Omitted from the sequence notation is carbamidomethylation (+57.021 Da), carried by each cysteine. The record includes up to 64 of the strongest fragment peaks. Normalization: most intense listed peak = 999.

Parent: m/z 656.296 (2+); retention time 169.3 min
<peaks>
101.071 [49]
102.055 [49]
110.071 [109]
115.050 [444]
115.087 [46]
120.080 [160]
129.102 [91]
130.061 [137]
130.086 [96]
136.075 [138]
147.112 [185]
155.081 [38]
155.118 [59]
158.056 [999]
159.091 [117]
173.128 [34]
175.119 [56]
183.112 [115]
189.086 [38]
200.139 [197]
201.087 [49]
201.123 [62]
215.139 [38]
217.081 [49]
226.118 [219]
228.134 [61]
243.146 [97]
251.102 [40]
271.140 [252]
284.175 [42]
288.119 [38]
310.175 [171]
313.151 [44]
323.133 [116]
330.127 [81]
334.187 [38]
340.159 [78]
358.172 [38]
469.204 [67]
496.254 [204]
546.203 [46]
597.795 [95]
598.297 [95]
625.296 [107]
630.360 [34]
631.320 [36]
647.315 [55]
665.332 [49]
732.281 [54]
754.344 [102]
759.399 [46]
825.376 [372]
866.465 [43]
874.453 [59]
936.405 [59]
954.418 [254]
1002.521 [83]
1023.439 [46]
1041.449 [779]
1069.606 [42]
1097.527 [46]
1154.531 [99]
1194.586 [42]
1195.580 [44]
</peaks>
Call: [Carbamyl]-NISEAEEWYK (0.99)
Formula: C58H82N14O21
Calculated mass: 1310.5779 Da
Intensity explained: 66%
Bonds covered: 9 of 9
Protein: Desmin (DES, P17661)
Protein positions: 288-297
Precursor neutral mass: 1310.577 Da
Residues whose order the peaks leave open: none
Identified fragments: 147.112 = y1+; 310.175 = y2+; 496.254 = y3+; 625.296 = y4+; 754.344 = y5+; 825.376 = y6+; 954.418 = y7+; 1041.449 = y8+; 1154.531 = y9+; 158.056 = b1+; 271.140 = b2+; 358.172 = b3+; 129.102 = y1-H2O+; 130.086 = y1-NH3+; 936.405 = y7-H2O+; 1023.439 = y8-H2O+; 340.159 = b3-H2O+; 469.204 = b4-H2O+; 130.061 = a1+; 243.146 = a2+; 173.128 = internal-IS-CO; 183.112 = internal-IS-H2O; 189.086 = internal-SE-CO; 201.087 = internal-EA; 201.123 = internal-IS; 217.081 = internal-SE; 288.119 = internal-SEA; 330.127 = internal-EAE; 102.055 = imm. E; 136.075 = imm. Y; 159.091 = imm. W

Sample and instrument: The sample is from Homo sapiens. Sample conditions: fraction: 08. Digestion enzyme: trypsin. The spectra were recorded with HCD fragmentation.